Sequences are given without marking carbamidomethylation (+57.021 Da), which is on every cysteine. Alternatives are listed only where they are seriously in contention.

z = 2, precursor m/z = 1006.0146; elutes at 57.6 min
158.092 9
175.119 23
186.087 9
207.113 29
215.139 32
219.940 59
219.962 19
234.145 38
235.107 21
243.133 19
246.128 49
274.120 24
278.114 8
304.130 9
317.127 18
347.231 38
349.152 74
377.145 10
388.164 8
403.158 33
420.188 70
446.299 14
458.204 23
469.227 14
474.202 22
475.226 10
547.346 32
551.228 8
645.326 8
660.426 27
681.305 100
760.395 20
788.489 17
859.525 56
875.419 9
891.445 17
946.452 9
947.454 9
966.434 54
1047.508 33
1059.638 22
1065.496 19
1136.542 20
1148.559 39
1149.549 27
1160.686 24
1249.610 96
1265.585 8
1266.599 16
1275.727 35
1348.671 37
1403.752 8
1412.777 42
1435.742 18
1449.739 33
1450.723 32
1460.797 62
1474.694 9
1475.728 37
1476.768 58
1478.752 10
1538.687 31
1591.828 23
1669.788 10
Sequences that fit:
#1 AYNAMGQDTTVAQLTVISK (confident)
Matched intensity: 37%
Source protein: Titin (sls, Q9I7U4)
Protein positions: 967-985
Organism: Drosophila melanogaster
Measured neutral mass: 2010.015 Da
Residues whose order the peaks leave open: A1-Y2, T10-V11, S18-K19
Fragment matches: y2 (234.15); y3 (347.23); y4 (446.30); y5 (547.35); y6 (660.43); y7 (788.49); y8 (859.53); y10 (1059.64); y11 (1160.69); y12 (1275.73); y13 (1403.75); y14 (1460.80); y15 (1591.83); b2 (235.11); b3 (349.15); b4 (420.19); b5 (551.23); b4-NH3 (403.16); a2 (207.11); int NAM (317.13); int AMGQ (388.16)
Likely interfering peptide: ELVGYTVTTTADNAETGLR, 2+, precursor 1006.01. Ions: y1 (175.12); b2 (243.13); y7 (760.40); y8 (875.42); y10 (1047.51); y11 (1148.56); y12 (1249.61); y13 (1348.67)

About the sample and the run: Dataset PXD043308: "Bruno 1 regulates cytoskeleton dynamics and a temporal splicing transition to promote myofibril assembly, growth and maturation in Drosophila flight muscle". The sample material stems from Drosophila melanogaster. The proteins had been digested by trypsin. Setup: Q Exactive HF, HCD.